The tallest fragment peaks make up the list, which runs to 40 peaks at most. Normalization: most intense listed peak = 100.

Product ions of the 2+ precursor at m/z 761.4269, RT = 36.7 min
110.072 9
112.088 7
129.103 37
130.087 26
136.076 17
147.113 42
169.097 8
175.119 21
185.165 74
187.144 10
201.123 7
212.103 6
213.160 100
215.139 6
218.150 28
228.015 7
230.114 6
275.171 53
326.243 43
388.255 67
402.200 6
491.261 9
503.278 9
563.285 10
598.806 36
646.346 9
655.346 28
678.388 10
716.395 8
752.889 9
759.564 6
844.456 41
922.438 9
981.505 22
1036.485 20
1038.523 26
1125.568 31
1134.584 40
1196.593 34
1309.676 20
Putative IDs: {"VIIASGHGANVDIGAK": "almost certain"}
Elemental formula: C66H112N20O21
Theoretical neutral mass: 1520.8311 Da
Precursor mass error: +5.4 ppm
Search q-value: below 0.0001
Protein match: histidine kinase (MXAN_3879, Q1D5L4)
Location: 820-835
Protein's organism: Myxococcus xanthus
Observed mass: 1520.839 Da
Assigned peaks: 147.113 = y1, 218.150 = y2, 275.171 = y3, 388.255 = y4, 503.278 = y5, 716.395 = y7, 844.456 = y9, 981.505 = y10, 491.261 = y10++, 1038.523 = y11, 1125.568 = y12, 563.285 = y12++, 1196.593 = y13, 598.806 = y13++, 1309.676 = y14, 655.346 = y14++, 213.160 = b2, 326.243 = b3, 678.388 = b7, 1134.584 = b12, 129.103 = y1-H2O, 130.087 = y1-NH3, 201.123 = y2-NH3, 646.346 = y14-H2O++, 185.165 = a2, 110.072 = immonium H

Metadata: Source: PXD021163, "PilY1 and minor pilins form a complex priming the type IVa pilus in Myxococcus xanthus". The sample derives from Myxococcus xanthus DK 1622. Cleavage enzyme: trypsin. Mass spectrometer: Q Exactive.